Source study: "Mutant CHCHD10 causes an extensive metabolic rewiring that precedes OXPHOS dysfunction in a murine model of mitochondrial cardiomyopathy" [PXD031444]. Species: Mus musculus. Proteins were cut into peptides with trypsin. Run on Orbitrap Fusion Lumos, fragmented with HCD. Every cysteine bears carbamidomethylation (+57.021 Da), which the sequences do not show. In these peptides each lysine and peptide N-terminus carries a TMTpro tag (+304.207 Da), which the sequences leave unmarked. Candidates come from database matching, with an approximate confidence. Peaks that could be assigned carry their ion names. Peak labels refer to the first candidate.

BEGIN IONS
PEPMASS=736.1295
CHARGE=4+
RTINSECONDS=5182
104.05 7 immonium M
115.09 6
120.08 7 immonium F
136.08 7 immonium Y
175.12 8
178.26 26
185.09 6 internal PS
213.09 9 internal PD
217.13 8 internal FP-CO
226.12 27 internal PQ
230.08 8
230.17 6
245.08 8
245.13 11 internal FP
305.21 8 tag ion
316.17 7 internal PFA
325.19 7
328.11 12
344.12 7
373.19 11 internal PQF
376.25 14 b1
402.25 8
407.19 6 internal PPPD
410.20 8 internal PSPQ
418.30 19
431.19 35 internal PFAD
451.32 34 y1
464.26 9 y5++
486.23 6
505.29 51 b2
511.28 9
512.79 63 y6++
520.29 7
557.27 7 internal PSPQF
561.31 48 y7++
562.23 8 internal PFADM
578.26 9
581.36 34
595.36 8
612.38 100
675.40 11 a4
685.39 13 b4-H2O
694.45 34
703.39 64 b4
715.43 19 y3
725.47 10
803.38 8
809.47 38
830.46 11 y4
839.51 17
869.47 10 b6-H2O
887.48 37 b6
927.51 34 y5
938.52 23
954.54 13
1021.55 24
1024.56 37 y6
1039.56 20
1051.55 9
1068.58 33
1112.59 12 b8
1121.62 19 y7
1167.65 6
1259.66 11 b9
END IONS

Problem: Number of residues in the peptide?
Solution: Peptide length = 21 residues.

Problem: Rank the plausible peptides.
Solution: AEPTPSPQFPFADMPPPDTYK
Probability correct: 99%
Probably mixed in: LYIDETVNDNIPLNLR, charge 3, m/z 736.07; its peaks: y1 (175.12), y3 (402.25), b2 (581.36), y5 (612.38), b3 (694.45), y6 (725.47), b4 (809.47), y7 (839.51), b5 (938.52), y8 (954.54), b6 (1039.56), y9 (1068.58), y10 (1167.65)